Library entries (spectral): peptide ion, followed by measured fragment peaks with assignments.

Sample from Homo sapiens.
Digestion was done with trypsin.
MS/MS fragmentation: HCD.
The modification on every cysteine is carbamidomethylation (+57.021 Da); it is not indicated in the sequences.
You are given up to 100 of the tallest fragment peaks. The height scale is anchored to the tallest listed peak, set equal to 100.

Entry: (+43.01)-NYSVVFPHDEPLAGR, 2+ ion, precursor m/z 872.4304
101.459;4
103.496;5
110.071;10 [imm. H]
111.562;5
114.371;4
115.050;9
115.406;4
120.081;8 [imm. F]
129.102;6
136.076;13 [imm. Y]
142.771;4
149.810;5
153.106;5
158.056;30 [b1]
158.673;4
163.674;5
166.339;6
166.622;7
167.094;12
175.119;12 [y1]
177.257;6
215.166;4
216.645;4
228.193;4
229.093;10
240.134;6
252.768;4
266.161;7
278.115;10
316.930;5
321.119;36 [b2]
324.167;5
328.159;9
347.134;14
373.113;12
380.156;6 [a3]
390.141;82 [b3-H2O]
408.152;24 [b3]
446.205;7
447.725;24 [y8^2+]
449.168;6
462.196;5
472.185;5
479.186;7 [internal PHDE]
489.209;72 [b4-H2O]
491.350;5
496.251;16 [y9^2+]
507.218;18 [b4]
513.316;31 [y5]
532.526;5
578.555;5
587.761;6
606.284;7 [b5]
623.283;6
642.358;41 [y6]
644.971;5
728.775;5
757.386;11 [y7]
787.368;7
834.426;5
894.442;12 [y8]
988.541;5
991.495;100 [y9]
1138.564;50 [y10]
1193.719;5
1237.625;29 [y11]
1238.639;32 [y11 iso1]
1334.038;6
1493.195;5
1507.405;6
1588.806;5
Match probability: 99%

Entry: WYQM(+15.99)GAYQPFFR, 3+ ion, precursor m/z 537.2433
110.071;1
119.048;5
120.080;10 [imm. F]
129.102;4
130.086;3
136.075;63 [imm. Y]
147.112;3
149.044;9
155.117;1
158.092;3 [y1-NH3]
159.091;6 [imm. W]
167.054;3
175.118;12 [y1]
181.096;9
183.112;5
189.086;1
190.096;2
200.138;14
201.123;3
205.063;3 [internal M(+15.99)G]
217.133;6 [internal PF-CO]
221.082;2
221.127;2
223.061;3
228.133;4
229.117;3
239.093;3
245.127;7 [internal PF]
262.153;1
267.150;2
275.100;3
276.099;4 [internal QM(+15.99)]
281.049;15
283.047;4
283.656;12 [y4^2+]
292.127;13 [internal YQ]
299.060;41
301.058;17
304.611;1
305.126;3
305.159;6 [y2-NH3]
310.174;5
313.122;8
316.095;5
322.151;4 [a2]
322.185;6 [y2]
327.201;1
338.680;5
341.635;3
344.975;4
345.974;4
350.148;3 [b2]
358.157;3
359.024;4
360.026;4
361.025;2
384.714;3
387.130;7
392.194;1 [internal PFF]
415.034;4
416.035;13
417.032;9
423.258;3
452.226;1 [y3-NH3]
462.180;1
469.254;12 [y3]
478.205;4 [b3]
504.106;3
505.102;3
545.208;1
548.295;1 [y4-H2O]
549.281;9 [y4-NH3]
566.305;100 [y4]
567.397;1
570.323;3
573.212;4
601.330;1
625.240;3 [b4]
633.336;1
642.332;3
659.871;4
671.374;3
672.275;1
676.352;3
677.334;11 [y5-NH3]
682.261;8 [b5]
689.297;6 [b6-CH4SO]
691.866;4
694.362;5 [y5]
708.278;2
725.304;3 [a6]
735.296;1
736.273;6 [b6-NH3]
753.298;7 [b6]
768.424;6
822.395;1
840.401;1 [y6-NH3]
857.423;3 [y6]
862.506;1
926.509;1
Match probability: 99%

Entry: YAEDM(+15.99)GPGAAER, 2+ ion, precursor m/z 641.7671
111.022;3
118.821;3
136.075;38 [imm. Y]
166.052;6
175.118;17 [y1]
187.708;4
201.086;6 [internal AE]
207.112;54 [a2]
235.106;37 [b2]
285.355;5
304.159;5 [y2]
310.101;5
346.994;4
368.921;4
374.098;10
375.197;24 [y3]
383.117;5
409.689;5
413.102;5
428.922;5
433.396;10
446.234;7 [y4]
483.714;11
503.260;8 [y5]
600.307;45 [y6]
649.256;5
657.328;100 [y7]
696.963;6
740.367;19 [y8-CH4SO]
762.984;6
804.363;11 [y8]
855.389;29 [y9-CH4SO]
856.405;8
919.392;26 [y9]
1048.418;6
Match probability: 99%

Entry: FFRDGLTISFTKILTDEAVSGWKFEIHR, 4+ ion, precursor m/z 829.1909
110.073;12 [imm. H]
120.082;40 [imm. F]
129.103;81
141.191;6
159.093;12 [imm. W]
173.129;17 [internal IS-CO]
175.120;30 [y1]
201.123;8 [internal IS]
215.140;6 [internal LT]
230.151;15 [internal TK]
312.180;10 [y2]
336.685;7
343.663;8
358.001;8
415.239;12 [y6^2+]
547.157;9
554.307;14 [y4]
580.309;12 [y9^2+]
580.811;18
665.357;14 [y11^2+]
697.344;10
701.372;52 [y5]
729.882;29 [y12^2+]
754.922;15 [b13-H2O^2+]
763.923;9 [b13^2+]
764.428;31
787.392;13 [y13^2+]
819.401;10 [b7-H2O]
820.460;9 [b14^2+]
824.943;50 [precursor-NH3^4+]
825.180;63
837.427;15 [b7]
837.922;52 [y14^2+]
838.414;60
894.463;93 [y15^2+]
928.513;28 [b16^2+]
941.992;10 [y16-H2O^2+]
950.509;33 [b8]
950.997;61 [y16^2+]
951.509;100
992.547;10
993.030;15 [b17^2+]
1015.039;35 [y17^2+]
1015.562;52 [y7]
1019.520;11 [b9-H2O]
1020.515;13 [b9-NH3]
1028.526;16 [b18^2+]
1029.052;16
1038.532;11
1056.575;11 [y18-H2O^2+]
1072.590;27 [y8]
1078.582;12
1159.607;17 [y9]
1160.621;39
1184.625;16 [b10]
1185.608;13
1285.664;37 [b11]
1305.955;12
2118.896;11
Match probability: 99%

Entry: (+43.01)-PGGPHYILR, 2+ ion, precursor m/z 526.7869
110.071;5 [imm. H]
112.087;1 [imm. R-NH3]
113.071;13 [a1]
114.055;2
115.087;1
116.071;1
120.081;2
127.087;7 [internal GP-CO]
129.102;2
130.086;1
136.076;2 [imm. Y]
141.066;7 [b1]
147.113;2
155.082;11 [internal GP]
158.092;3 [y1-NH3]
162.103;1
166.061;2
175.119;26 [y1]
177.102;2
184.108;1
194.092;1
198.087;13 [b2]
207.124;4 [internal PH-CO]
212.103;13 [internal GGP]
235.119;10 [internal PH]
255.109;5 [b3]
271.177;4 [y2-NH3]
273.135;1 [internal HY-CO]
274.130;3
277.155;1 [internal YI]
288.134;1
288.203;9 [y2]
292.141;3 [internal GPH]
301.130;2 [internal HY]
305.143;2
309.156;1
321.167;3
331.152;1
349.162;3 [internal GGPH]
351.208;25 [y5^2+]
356.201;3
359.146;3
361.684;1
390.729;1
398.183;1 [internal PHY]
399.735;20 [y6^2+]
401.287;15 [y3]
410.727;7
418.220;7
428.203;2
428.245;24 [y7^2+]
446.215;8
447.751;1
455.205;1 [internal GPHY]
456.756;49 [y8^2+]
461.748;9
484.230;2
496.278;4
505.283;100
511.267;1 [internal PHYI]
512.225;4
547.323;1 [y4-NH3]
564.351;45 [y4]
568.287;1
581.284;5
609.279;7
625.312;3
684.384;1 [y5-NH3]
694.369;2
701.410;22 [y5]
722.363;6
738.393;3
781.436;1 [y6-NH3]
798.463;21 [y6]
807.454;1
835.447;4
838.457;1 [y7-NH3]
855.486;16 [y7]
895.482;3 [y8-NH3]
912.508;55 [y8]
922.491;5
Match probability: 99%